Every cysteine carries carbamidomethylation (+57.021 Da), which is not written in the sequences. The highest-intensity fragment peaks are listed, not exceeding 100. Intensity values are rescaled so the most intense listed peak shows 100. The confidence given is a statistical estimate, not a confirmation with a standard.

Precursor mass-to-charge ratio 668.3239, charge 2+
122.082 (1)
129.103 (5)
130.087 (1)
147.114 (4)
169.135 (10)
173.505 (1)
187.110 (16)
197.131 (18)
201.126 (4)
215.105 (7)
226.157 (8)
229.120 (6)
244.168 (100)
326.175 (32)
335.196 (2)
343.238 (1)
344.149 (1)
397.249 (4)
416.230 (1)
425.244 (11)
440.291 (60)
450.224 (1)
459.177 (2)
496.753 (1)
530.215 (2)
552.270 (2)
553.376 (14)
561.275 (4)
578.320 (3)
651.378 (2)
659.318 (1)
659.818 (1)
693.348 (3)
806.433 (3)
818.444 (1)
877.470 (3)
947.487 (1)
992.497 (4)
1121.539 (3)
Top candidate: DVEDALDKDSTK - 99%
Modified residues: none
Explained intensity: 20%
From protein: Fatty acid synthase subunit alpha (FAS2, P19097)
Location: 600-611
Organism: Saccharomyces cerevisiae
Peptide ends: one end was not made by the enzyme
Stretches of unproven order: D1-V2, S10-T11
Fragment ions: 129.103 (y1-H2O+), 130.087 (y1-NH3+), 147.114 (y1+), 187.110 (a2+), 215.105 (b2+), 335.196 (y3+), 344.149 (b3+), 450.224 (y4+), 459.177 (b4+), 496.753 (y9++), 530.215 (b5+), 552.270 (y10-H2O++), 561.275 (y10++), 578.320 (y5+), 659.318 (precursor-H2O++), 659.818 (precursor-H2O++ isotope), 693.348 (y6+), 806.433 (y7+), 877.470 (y8+), 992.497 (y9+), 1121.539 (y10+)

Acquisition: The sample is from Saccharomyces cerevisiae. Sample conditions: method: nano C18 LC, Orbitrap Fusion DDA, label-free. Digest: trypsin. Fragmentation | HCD.